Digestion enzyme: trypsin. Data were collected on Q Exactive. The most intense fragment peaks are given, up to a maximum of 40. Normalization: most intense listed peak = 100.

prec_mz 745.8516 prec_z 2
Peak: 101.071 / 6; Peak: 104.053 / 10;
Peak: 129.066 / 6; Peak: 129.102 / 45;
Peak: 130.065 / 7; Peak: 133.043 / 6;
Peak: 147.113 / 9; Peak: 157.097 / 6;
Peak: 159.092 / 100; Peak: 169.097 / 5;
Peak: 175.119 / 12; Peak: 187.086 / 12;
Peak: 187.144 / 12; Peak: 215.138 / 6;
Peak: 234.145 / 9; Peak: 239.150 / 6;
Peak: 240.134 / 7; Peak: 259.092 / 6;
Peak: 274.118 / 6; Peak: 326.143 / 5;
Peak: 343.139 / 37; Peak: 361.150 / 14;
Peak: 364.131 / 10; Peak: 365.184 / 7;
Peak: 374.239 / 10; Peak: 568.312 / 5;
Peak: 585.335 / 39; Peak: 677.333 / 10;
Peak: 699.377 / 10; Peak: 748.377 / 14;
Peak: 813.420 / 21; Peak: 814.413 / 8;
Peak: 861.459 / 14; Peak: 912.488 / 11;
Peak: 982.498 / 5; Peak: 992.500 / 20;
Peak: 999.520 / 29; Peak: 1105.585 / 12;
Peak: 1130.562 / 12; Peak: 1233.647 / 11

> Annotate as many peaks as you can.
104.053 = imm(M); 129.102 = y1-H2O; 147.113 = y1; 159.092 = imm(W); 274.118 = int(SW); 326.143 = int(NNP); 343.139 = b3-H2O; 361.150 = b3; 374.239 = y4; 568.312 = y6-NH3; 585.335 = y6; 699.377 = y7; 813.420 = y8; 912.488 = y9; 982.498 = y10-NH3; 999.520 = y10; 1130.562 = y11

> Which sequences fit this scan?
SSWMSVNNPNGGIK
Estimated probability: 0.90

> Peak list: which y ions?
y1, y4, y6, y7, y8, y9, y10 and y11.

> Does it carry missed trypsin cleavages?
No missed cleavages.

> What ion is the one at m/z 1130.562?
m/z 1130.562 = y11; the last 11 residues (MSVNNPNGGIK), charge 1+.

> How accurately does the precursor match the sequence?
That is an error of -6.5 ppm, since the calculated m/z is 745.8565.